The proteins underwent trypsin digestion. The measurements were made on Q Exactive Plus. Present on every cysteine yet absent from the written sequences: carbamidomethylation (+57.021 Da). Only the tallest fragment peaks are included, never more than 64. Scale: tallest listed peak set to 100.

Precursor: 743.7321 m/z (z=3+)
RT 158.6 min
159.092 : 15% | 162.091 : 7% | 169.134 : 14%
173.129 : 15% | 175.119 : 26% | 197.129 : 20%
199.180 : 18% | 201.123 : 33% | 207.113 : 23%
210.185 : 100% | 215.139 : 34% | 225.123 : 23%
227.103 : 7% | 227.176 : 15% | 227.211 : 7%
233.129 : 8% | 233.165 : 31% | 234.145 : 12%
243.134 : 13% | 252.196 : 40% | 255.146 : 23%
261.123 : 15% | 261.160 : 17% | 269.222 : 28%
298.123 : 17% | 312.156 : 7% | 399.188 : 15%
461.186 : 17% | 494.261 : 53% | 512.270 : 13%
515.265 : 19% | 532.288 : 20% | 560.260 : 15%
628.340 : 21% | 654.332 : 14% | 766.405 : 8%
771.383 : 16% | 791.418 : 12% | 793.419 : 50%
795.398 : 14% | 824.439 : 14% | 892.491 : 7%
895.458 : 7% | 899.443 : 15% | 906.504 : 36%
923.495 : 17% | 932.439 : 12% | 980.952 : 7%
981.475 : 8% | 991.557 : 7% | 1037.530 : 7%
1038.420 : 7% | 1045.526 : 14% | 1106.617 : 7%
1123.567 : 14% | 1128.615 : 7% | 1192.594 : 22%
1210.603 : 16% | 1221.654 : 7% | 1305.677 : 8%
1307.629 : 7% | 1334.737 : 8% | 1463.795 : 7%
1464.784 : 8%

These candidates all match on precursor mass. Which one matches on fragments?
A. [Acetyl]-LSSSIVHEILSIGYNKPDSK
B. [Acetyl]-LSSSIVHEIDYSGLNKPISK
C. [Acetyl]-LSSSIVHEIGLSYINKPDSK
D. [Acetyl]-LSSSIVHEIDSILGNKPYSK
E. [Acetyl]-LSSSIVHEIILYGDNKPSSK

D, sequence [Acetyl]-LSSSIVHEIDSILGNKPYSK.

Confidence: 85%
Interpreted peaks: a2 at 215.14; b2-H2O at 225.12; y2 at 234.15; b2 at 243.13; b3-H2O at 312.16; b4-H2O at 399.19; y4 at 494.26; b5-H2O at 512.27; b7 at 766.41; y7 at 793.42; b15-H2O^2 at 795.40; b8 at 895.46; y8 at 906.50; y19^2 at 1037.53; y10 at 1106.62; b10 at 1123.57; b11-H2O at 1192.59; b11 at 1210.60; y11 at 1221.65; b12-H2O at 1305.68; y12 at 1334.74; y13 at 1463.80